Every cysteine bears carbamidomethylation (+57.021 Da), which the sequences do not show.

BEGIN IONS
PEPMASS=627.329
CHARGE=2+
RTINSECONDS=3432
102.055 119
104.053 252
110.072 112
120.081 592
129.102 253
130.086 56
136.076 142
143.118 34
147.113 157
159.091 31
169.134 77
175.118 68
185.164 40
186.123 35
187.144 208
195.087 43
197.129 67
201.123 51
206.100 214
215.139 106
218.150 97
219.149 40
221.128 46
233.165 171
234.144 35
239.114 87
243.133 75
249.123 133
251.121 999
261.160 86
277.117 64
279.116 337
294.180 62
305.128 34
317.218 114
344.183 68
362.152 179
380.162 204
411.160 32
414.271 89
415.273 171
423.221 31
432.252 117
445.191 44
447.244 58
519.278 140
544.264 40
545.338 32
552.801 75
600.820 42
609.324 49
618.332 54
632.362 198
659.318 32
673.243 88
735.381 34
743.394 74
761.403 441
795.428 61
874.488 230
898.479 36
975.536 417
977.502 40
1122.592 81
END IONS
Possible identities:
  MFTIELSDVAK 99%
Modified residues: none
Molecular formula: C56H92N12O18S
From protein: Vacuolar protein sorting-associated protein (PSYICH_LOCUS2073, A0A9P0CGT8)
Position in protein: 493-503
Assignments: y1 +K = 147.113; y2 +A = 218.150; y3 +V = 317.218; y5 +SD = 519.278; y6 +L = 632.362; y7 +E = 761.403; y8 +I = 874.488; y9 +T = 975.536; b2 +MF = 279.116; b3 +T = 380.162; b6 +IEL = 735.381; y1-H2O = 129.102; y1-NH3 = 130.086; y2-NH3 = 201.123; y7-H2O = 743.394; y10-H2O^2 = 552.801; b3-H2O = 362.152; a2 = 251.121; internal TI-CO = 187.144; internal TI-H2O = 197.129; internal TI = 215.139; internal FT-CO = 221.128; internal IE = 243.133; internal FT = 249.123; internal TIE = 344.183; internal ELSD = 445.191; imm. E = 102.055; imm. M = 104.053; imm. F = 120.081

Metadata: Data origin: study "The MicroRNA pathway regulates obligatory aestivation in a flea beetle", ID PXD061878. Source organism: Psylliodes chrysocephalus. The sample: material: whole body, adult females (pool of 4). Digestion: trypsin. Spectra were acquired by HCD fragmentation; the instrument was Q Exactive.